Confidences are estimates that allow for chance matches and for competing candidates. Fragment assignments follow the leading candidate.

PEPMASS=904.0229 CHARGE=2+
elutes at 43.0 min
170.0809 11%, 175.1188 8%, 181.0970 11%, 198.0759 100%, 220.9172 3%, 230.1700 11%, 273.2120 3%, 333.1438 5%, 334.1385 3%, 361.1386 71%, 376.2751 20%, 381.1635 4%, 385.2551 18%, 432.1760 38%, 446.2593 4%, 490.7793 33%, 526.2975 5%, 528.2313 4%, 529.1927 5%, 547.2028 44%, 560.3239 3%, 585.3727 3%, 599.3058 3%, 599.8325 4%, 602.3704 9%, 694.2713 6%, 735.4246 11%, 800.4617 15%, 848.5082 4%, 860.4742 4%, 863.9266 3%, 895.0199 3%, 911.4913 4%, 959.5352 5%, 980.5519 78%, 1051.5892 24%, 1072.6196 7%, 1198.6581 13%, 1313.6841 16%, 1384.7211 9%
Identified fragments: 376.2751 (y1), 735.4246 (y4), 848.5082 (y5), 560.3239 (b3), 860.4742 (b7), 959.5352 (b8), 1072.6196 (b9), 895.0199 (parent-H2O^2), 230.1700 (cleaved tag)
Peptide matches:
1. [TMT6plex]-TTQSGGVVLPFDK[TMT6plex] (0.90)
Molecular formula: C76[13C]8H137N17[15N]2O24
Calculated mass: 1806.0293 Da
Precursor mass error: +1.1 ppm
Matched intensity: 11%

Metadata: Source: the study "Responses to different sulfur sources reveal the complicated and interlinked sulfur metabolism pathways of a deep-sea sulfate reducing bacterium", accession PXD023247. organism=Oceanidesulfovibrio marinus. Conditions of this sample: run type: fraction series; strain: CS1; material: cells. The peptides result from digestion with trypsin. Fragmentation by HCD; spectra measured on Q Exactive Plus.